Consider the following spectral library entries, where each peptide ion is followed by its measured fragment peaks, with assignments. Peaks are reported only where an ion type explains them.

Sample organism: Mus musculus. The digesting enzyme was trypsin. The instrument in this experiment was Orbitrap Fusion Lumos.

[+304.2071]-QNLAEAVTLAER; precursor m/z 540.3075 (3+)
158.092 4 y1-17
175.119 28 y1
272.126 4 internal AEA
286.161 8 y5-18(2+)
287.135 4 y2-17
304.161 22 y2
305.214 26 tag ion
358.172 6 y3-17
375.198 9 y3
433.272 29 b1
488.282 13 y4
519.320 6 a2
547.315 100 b2
589.329 35 y5
660.399 40 b3
688.398 21 y6
731.434 24 b4
759.434 25 y7
860.477 10 b5
870.466 6 y8-18
888.476 29 y8
931.515 5 b6
959.513 18 y9
P(correct): 99%

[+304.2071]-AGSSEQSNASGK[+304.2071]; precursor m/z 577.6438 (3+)
141.065 2 internal AS-18
158.092 6 internal NA-28
159.076 3 internal AS
184.071 2 internal SN-18
186.087 6 internal NA
189.086 3 internal SE-28
198.087 9 internal QS-18
199.071 22 internal SE-18
202.082 13 internal SN
216.097 6 internal QS
217.081 7 internal SE
240.097 13 internal EQ-18
258.108 3 internal EQ
273.119 7 internal SNA
305.214 19 tag ion
348.256 5 a1
376.251 31 b1
433.272 33 b2
451.319 37 y1
492.309 13 a3
502.293 22 b3-18
508.340 92 y2
520.304 66 b3
579.341 12 a4
589.325 61 b4-18
595.372 100 y3
607.336 75 b4
648.399 4 y4-18
666.409 29 y4
708.383 26 a5
718.367 21 b5-18
736.378 86 b5
763.425 5 y5-17
780.451 8 y5
836.440 8 a6
846.426 3 b6-18
850.457 6 y6-17
864.435 25 b6
867.482 6 y6
923.472 2 a7
933.456 25 b7-18
951.466 7 b7
1118.534 3 b9-18
1136.548 9 b9
P(correct): 99%

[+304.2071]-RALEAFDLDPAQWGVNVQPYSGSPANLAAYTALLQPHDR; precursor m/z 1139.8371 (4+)
110.071 1 immonium H
120.080 1 immonium F
136.075 5 immonium Y
141.102 2 internal PA-28
159.091 6 immonium W
169.097 4 internal PA
175.118 7 y1
186.123 4 internal VN-28
214.118 3 internal VN
228.133 2 internal VQ
233.128 5 internal PY-28
235.118 3 internal PH
244.107 2 internal WG
261.122 3 internal PY
271.139 2 internal GVN
283.139 9 internal PAN
290.145 1 y2
297.155 6 internal PAQ
299.168 1 internal ANL
305.213 2 tag ion
318.144 2 y5-17(2+)
323.224 1 b3(2+)
342.175 2 internal NVQ
348.155 3 internal EAF
350.145 2 internal PHD
370.207 2 internal GVNV
389.181 2 internal QPY
396.223 4 internal PANL
410.177 1 y3-17
461.315 1 b1
492.208 3 internal PYSGS
507.230 8 y4-17
524.256 22 y4
540.254 2 internal PAQWG
634.303 1 y5-18
635.288 2 y5-17
639.323 2 internal PAQWGV
652.314 7 y5
765.398 11 y6
774.477 4 b4
878.481 8 y7
929.478 2 b14-17(2+)
949.518 11 y8
964.588 1 a6
992.583 2 b6
1050.565 13 y9
1107.609 35 b7
1213.628 15 y10
1220.693 7 b8
1284.665 17 y11
1317.707 4 b9-18
1335.719 100 b9
1355.702 18 y12
1432.772 4 b10
1468.786 4 y13
1475.811 2 a11
1503.808 17 b11
1582.827 3 y14
1603.871 6 a12
1631.866 29 b12
1653.865 2 y15
1750.915 7 y16
1789.946 4 a13
1817.944 8 b13
1874.966 18 b14
1894.966 1 y18
1946.037 3 a15
1974.034 5 b15
2071.051 1 b16-17
2088.075 11 b16
2187.146 8 b17
2298.173 1 b18-17
2315.202 7 b18
2788.389 2 b23-18
2806.396 2 b23
P(correct): 99%

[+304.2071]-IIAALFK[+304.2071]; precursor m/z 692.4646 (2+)
120.080 38 immonium F
157.133 3 internal IA-28
185.128 5 internal IA
256.164 7 internal IAA
305.214 64 tag ion
390.303 42 a1
418.297 100 b1
451.319 99 y1
503.387 5 a2
531.381 45 b2
574.423 4 a3
598.387 32 y2
602.418 39 b3
673.455 53 b4
711.470 23 y3
782.507 21 y4
786.539 32 b5
853.544 20 y5
933.607 12 b6
966.627 18 y6
1383.917 57 prec
P(correct): 99%